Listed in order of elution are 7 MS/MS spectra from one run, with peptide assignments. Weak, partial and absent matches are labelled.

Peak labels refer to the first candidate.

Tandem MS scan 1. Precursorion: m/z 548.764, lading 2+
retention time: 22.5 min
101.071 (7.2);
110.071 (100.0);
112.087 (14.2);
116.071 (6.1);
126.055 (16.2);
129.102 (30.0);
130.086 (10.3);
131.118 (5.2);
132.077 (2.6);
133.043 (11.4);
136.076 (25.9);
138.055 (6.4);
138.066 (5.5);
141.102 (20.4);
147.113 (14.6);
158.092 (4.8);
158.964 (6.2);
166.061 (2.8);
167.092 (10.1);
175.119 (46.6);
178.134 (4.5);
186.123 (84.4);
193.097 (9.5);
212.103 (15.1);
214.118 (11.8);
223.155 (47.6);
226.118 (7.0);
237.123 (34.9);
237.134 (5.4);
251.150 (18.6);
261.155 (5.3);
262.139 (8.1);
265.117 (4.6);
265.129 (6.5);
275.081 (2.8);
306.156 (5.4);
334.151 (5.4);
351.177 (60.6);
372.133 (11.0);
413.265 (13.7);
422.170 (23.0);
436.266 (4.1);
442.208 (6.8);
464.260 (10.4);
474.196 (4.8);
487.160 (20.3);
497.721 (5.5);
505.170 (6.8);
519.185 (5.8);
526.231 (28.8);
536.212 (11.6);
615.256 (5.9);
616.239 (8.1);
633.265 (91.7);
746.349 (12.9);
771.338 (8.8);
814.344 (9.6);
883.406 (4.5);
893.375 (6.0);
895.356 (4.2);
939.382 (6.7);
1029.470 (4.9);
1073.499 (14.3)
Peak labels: 110.071 = H immonium, 129.102 = y1-H2O, 130.086 = y1-NH3, 133.043 = C(cam) immonium, 147.113 = y1, 186.123 = a2, 212.103 = int(PN), 214.118 = b2, 223.155 = int(HI-CO), 237.134 = int(VH), 251.150 = int(HI), 262.139 = y2, 275.081 = int(NC[Carbamidomethyl]), 351.177 = b3, 372.133 = int(PNC[Carbamidomethyl]), 422.170 = y3, 436.266 = a4, 442.208 = y7++, 464.260 = b4, 487.160 = int(PNC[Carbamidomethyl]D), 519.185 = y4-NH3, 536.212 = y4, 615.256 = y5-H2O, 616.239 = y5-NH3, 633.265 = y5, 746.349 = y6, 883.406 = y7
Plausible peptides: {"[Carbamidomethyl]-GVHIPNC[Carbamidomethyl]DK": "70%"}

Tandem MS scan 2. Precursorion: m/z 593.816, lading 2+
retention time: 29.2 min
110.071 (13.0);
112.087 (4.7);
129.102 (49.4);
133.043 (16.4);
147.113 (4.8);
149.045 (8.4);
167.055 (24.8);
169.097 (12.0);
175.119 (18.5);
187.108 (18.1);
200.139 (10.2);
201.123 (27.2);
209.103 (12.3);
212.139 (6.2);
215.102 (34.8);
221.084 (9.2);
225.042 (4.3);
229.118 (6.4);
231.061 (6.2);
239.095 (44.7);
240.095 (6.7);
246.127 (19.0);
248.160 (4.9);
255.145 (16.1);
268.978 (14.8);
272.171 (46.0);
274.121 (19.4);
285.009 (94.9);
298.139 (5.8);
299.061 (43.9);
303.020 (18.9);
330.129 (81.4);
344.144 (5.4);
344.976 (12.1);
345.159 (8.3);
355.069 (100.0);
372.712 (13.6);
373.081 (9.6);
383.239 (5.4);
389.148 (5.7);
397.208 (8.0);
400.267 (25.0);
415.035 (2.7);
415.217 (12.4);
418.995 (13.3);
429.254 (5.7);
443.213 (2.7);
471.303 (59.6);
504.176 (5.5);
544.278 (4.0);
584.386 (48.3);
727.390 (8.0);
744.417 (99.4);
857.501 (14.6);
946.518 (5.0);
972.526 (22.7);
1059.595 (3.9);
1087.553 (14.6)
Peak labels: 112.087 = R-NH3 immonium, 133.043 = C(cam) immonium, 175.119 = y1, 187.108 = a2, 200.139 = int(AK), 201.123 = int(DI-CO), 215.102 = b2, 229.118 = int(DI), 231.061 = int(DD), 246.127 = int(IC[Carbamidomethyl]-CO), 255.145 = y2-NH3, 272.171 = y2, 274.121 = int(IC[Carbamidomethyl]), 330.129 = b3, 344.144 = int(DDI), 345.159 = int(C[Carbamidomethyl]IA), 372.712 = y6++, 383.239 = y3-NH3, 389.148 = int(DIC[Carbamidomethyl]), 400.267 = y3, 415.217 = a4, 429.254 = y7++, 443.213 = b4, 471.303 = y4, 504.176 = int(DDIC[Carbamidomethyl]), 544.278 = y9++, 584.386 = y5, 727.390 = y6-NH3, 744.417 = y6, 857.501 = y7, 972.526 = y8, 1087.553 = y9
Plausible peptides: {"VDDIC[Carbamidomethyl]IAKPR": "99%"}

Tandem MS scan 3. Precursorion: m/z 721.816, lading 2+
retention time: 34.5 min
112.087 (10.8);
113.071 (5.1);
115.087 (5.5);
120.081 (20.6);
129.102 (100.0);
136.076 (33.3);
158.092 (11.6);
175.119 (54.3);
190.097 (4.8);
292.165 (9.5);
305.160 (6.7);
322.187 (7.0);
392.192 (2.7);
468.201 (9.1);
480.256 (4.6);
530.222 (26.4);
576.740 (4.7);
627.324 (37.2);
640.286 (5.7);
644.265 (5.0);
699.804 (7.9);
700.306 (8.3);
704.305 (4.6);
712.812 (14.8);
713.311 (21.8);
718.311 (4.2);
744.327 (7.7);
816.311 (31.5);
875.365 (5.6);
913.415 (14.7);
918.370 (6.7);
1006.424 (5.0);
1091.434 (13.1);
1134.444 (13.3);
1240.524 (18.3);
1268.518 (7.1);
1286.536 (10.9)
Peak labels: 112.087 = R-NH3 immonium, 120.081 = F immonium, 136.076 = Y immonium, 158.092 = y1-NH3, 175.119 = y1, 292.165 = b2, 305.160 = y2-NH3, 322.187 = y2, 392.192 = y3-NH3, 480.256 = y4, 530.222 = b4, 627.324 = y5, 640.286 = y11++, 644.265 = b5, 712.812 = p-H2O++, 713.311 = p-NH3++, 816.311 = b7, 913.415 = y8, 1134.444 = y10-NH3, 1240.524 = a11, 1268.518 = b11
Plausible peptides: {"YKTDNGDFASFR with a sodium ion in place of a proton (+21.982 Da); the site is not settled": "90%"}

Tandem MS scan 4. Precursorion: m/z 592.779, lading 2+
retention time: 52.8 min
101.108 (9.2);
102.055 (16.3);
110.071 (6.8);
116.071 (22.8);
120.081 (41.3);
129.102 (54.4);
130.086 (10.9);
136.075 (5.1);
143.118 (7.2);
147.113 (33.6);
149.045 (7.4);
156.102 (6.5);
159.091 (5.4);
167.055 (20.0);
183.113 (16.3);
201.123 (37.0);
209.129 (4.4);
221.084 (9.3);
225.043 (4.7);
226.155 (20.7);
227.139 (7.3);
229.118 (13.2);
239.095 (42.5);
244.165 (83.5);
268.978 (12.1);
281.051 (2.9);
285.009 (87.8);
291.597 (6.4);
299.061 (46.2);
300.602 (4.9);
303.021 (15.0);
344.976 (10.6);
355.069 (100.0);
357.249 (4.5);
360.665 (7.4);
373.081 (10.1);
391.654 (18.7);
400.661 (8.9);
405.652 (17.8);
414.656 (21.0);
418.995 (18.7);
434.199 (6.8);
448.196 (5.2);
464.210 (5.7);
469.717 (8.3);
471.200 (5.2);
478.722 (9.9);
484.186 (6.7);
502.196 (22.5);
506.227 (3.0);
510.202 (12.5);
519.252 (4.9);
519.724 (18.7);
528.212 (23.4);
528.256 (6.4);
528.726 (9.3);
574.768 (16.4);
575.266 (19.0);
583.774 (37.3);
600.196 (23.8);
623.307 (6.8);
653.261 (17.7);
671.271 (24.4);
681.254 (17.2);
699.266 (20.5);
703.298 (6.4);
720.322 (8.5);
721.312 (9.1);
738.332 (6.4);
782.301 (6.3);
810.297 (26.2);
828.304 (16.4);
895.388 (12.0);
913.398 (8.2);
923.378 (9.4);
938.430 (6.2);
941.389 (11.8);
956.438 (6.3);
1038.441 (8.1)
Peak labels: 101.108 = K immonium, 102.055 = a1, 120.081 = F immonium, 129.102 = y1-H2O, 130.086 = y1-NH3, 147.113 = y1, 201.123 = a2, 226.155 = y2-H2O, 227.139 = y2-NH3, 229.118 = b2, 244.165 = y2, 357.249 = y3, 360.665 = y6-H2O++, 434.199 = y7-H2O++, 469.717 = y8-H2O++, 478.722 = y8++, 519.252 = y9-H2O++, 528.256 = y9++, 583.774 = p-H2O++, 600.196 = b5, 671.271 = a6, 681.254 = b6-H2O, 699.266 = b6, 720.322 = y6-H2O, 721.312 = y6-NH3, 738.332 = y6, 810.297 = b7-H2O, 828.304 = b7, 913.398 = a8, 923.378 = b8-H2O, 938.430 = y8-H2O, 941.389 = b8, 956.438 = y8, 1038.441 = b9
Plausible peptides: {"EVAFDVEIPK plus a calcium ion in place of two protons (+37.947 Da), site not determined": "90%"}

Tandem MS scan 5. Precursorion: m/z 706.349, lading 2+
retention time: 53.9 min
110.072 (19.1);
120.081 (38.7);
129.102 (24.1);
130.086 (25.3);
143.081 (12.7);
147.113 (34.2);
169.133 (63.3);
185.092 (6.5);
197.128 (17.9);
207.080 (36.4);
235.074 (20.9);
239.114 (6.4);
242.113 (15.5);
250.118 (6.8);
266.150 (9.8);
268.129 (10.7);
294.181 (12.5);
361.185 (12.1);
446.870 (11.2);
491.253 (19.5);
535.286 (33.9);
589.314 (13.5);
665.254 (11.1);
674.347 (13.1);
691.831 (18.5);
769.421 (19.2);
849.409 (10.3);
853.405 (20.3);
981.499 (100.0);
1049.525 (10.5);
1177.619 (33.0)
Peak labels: 120.081 = F immonium, 129.102 = y1-H2O, 130.086 = y1-NH3, 147.113 = y1, 169.133 = int(PV-CO), 185.092 = int(SP), 197.128 = int(PV), 207.080 = a2, 235.074 = b2, 242.113 = int(PGS), 268.129 = b3-CH4SO, 294.181 = y2, 491.253 = y9++, 535.286 = y5, 589.314 = y11++, 665.254 = b6, 674.347 = p-CH4SO++, 981.499 = y9, 1177.619 = y11
Plausible peptides: {"M[Oxidation]SPVPDLVPGSFK with a sodium ion in place of a proton (+21.982 Da) (unlocalised)": "90%"}

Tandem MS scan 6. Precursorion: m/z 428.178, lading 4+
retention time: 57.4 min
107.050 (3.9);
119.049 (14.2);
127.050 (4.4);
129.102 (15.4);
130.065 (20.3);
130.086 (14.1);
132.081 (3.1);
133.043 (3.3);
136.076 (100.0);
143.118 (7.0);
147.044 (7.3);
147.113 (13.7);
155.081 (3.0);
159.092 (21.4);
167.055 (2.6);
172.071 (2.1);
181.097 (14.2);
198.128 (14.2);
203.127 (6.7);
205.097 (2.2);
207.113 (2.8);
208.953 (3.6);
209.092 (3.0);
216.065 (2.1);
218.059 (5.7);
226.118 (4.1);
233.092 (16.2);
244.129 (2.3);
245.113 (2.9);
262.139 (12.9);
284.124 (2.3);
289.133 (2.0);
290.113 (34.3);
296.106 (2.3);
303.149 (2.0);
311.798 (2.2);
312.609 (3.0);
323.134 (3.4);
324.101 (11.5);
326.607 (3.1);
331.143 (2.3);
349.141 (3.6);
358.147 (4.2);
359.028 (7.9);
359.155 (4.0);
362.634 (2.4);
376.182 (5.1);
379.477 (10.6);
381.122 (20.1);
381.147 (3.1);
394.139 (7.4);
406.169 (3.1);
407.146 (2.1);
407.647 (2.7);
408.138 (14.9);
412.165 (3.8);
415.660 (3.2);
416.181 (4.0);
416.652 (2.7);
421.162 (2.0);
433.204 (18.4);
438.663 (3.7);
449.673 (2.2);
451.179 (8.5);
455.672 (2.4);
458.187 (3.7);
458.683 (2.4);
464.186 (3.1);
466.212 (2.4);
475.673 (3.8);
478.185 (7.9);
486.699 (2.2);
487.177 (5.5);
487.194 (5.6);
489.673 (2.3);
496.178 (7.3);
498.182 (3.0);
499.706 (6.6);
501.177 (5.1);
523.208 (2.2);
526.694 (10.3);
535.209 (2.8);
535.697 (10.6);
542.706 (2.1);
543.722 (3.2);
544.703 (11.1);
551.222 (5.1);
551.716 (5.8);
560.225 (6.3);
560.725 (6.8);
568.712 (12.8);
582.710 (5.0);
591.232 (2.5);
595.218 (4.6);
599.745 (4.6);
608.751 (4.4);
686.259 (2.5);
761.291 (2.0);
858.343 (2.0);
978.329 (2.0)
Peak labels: 129.102 = y1-H2O, 130.086 = y1-NH3, 133.043 = C(cam) immonium, 136.076 = Y immonium, 147.113 = y1, 159.092 = W immonium, 244.129 = y2-H2O, 245.113 = y2-NH3, 262.139 = y2, 296.106 = a2, 324.101 = b2, 331.143 = int(C[Carbamidomethyl]GL), 359.155 = y3-NH3, 376.182 = y3, 381.122 = b3, 416.181 = y4-NH3, 433.204 = y4, 551.222 = y9-H2O++, 551.716 = y9-NH3++, 560.225 = y9++, 560.725 = y9++ isotope, 599.745 = y10-H2O++, 608.751 = y10++, 978.329 = b8
Plausible peptides: {"YC[Carbamidomethyl]GLPGEYWLGNDK with a calcium ion in place of two protons (+37.947 Da); the site is not settled": "90%"}

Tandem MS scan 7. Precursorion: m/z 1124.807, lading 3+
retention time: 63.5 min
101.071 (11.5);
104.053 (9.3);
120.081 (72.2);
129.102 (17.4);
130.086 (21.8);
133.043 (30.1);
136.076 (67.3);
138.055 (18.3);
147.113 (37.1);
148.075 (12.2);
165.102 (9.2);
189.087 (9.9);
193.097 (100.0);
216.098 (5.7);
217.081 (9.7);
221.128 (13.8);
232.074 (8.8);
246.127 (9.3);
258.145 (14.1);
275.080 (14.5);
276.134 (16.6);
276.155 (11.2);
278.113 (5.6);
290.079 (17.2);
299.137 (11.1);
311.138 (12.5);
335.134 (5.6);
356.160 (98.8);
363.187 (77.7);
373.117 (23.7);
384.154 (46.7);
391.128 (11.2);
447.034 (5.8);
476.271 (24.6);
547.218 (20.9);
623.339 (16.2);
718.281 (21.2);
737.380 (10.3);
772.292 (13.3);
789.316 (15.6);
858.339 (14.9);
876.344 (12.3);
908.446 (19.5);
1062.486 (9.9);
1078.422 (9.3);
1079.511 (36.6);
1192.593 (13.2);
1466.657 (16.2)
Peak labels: 101.071 = Q immonium, 104.053 = M immonium, 120.081 = F immonium, 129.102 = y1-H2O, 130.086 = y1-NH3, 133.043 = C(cam) immonium, 136.076 = Y immonium, 147.113 = y1, 189.087 = int(SE-CO), 193.097 = a1, 216.098 = int(GAS), 217.081 = int(SE), 232.074 = int(AC[Carbamidomethyl]), 258.145 = y2-H2O, 275.080 = int(GGC[Carbamidomethyl]), 276.134 = int(FQ), 276.155 = y2, 278.113 = int(YN), 290.079 = int(C[Carbamidomethyl]E), 335.134 = int(YNG), 356.160 = a2, 363.187 = y3, 373.117 = int(C[Carbamidomethyl]ET-H2O), 384.154 = b2, 391.128 = int(C[Carbamidomethyl]ET), 476.271 = y4, 547.218 = b3, 623.339 = y5, 718.281 = b5, 737.380 = y6, 772.292 = b6-NH3, 789.316 = b6, 858.339 = b7-H2O, 876.344 = b7, 908.446 = y8, 1062.486 = y10-NH3, 1078.422 = b9, 1079.511 = y10, 1192.593 = y11, 1466.657 = y14
Plausible peptides: {"[Carbamidomethyl]-YYYNGASMAC[Carbamidomethyl]ETFQYGGC[Carbamidomethyl]LGNGNNFISEK": "70%"}

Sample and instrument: The sample was obtained from Mus musculus. Citrated plasma diluted, heparin affinity chromatography, 2 M NaCl eluate adsorbed on StrataClean beads, on-bead trypsin digestion, yeast enolase spike; nanoLC C18 2 h gradient, Q Exactive top10 data-dependent acquisition, Top3 label-free quantification. Conditions of this sample: strain: CD1; material: plasma; extract: heparin-bound fraction; health: normal pancreas. Digestion: trypsin. The measurements were made on Q Exactive.